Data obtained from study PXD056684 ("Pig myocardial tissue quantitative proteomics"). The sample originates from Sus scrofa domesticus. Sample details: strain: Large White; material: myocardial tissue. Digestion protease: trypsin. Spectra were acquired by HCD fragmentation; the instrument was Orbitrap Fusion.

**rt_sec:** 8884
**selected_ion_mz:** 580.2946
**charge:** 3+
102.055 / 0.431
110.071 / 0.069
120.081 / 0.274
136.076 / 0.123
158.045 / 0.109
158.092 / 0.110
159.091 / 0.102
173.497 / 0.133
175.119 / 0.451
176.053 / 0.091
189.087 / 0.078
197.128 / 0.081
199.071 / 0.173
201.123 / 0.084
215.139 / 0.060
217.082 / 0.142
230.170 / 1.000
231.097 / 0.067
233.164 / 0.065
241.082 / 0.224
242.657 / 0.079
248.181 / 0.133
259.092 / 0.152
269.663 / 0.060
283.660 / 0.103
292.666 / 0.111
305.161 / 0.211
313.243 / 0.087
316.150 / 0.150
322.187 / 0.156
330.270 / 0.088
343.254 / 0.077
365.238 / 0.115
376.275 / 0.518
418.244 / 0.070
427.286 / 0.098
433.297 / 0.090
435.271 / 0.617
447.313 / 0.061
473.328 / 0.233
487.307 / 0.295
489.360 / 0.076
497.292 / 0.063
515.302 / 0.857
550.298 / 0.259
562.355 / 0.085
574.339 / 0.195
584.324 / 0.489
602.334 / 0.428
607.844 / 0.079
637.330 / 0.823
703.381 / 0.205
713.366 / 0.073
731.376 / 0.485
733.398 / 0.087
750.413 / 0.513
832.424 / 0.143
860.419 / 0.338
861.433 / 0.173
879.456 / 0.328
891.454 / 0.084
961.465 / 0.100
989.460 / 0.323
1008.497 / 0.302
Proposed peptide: (+229.16)-GK(+100.02)SEEELSDLFR
Match confidence: strong, 90%
Alternative assignments: none in contention
Modifications: a TMT 6/10/11-plex tag on the N-terminus and succinylation on K2
Monoisotopic mass: 1737.8624 Da
Explained intensity: 77%
Bond coverage: 10 of 11
Protein match: Troponin C, slow skeletal and cardiac muscles (TNNC1, P63317)
Residues: 91-102
Neutral mass: 1737.862 Da
Residues the ladder does not order: G1-K2
Fragment ions: immonium E = 102.055; immonium F = 120.081; y1-NH3 = 158.092; y1 = 175.119; int SE-CO = 189.087; int SE-H2O = 199.071; int LS = 201.123; int SE = 217.082; whole tag = 230.170; int EE-CO = 231.097; int EE-H2O = 241.082; int EE = 259.092; b3-H2O²⁺ = 292.666; y2-NH3 = 305.161; int K(+100.02)S = 316.150; y2 = 322.187; y3-NH3 = 418.244; y3 = 435.271; a2 = 487.307; b2-H2O = 497.292; b2 = 515.302; y4 = 550.298; a3 = 574.339; b3-H2O = 584.324; b3 = 602.334; y5 = 637.330; a4 = 703.381; b4-H2O = 713.366; b4 = 731.376; y6 = 750.413; a5 = 832.424; b5 = 860.419; y7 = 879.456; a6 = 961.465; b6 = 989.460; y8 = 1008.497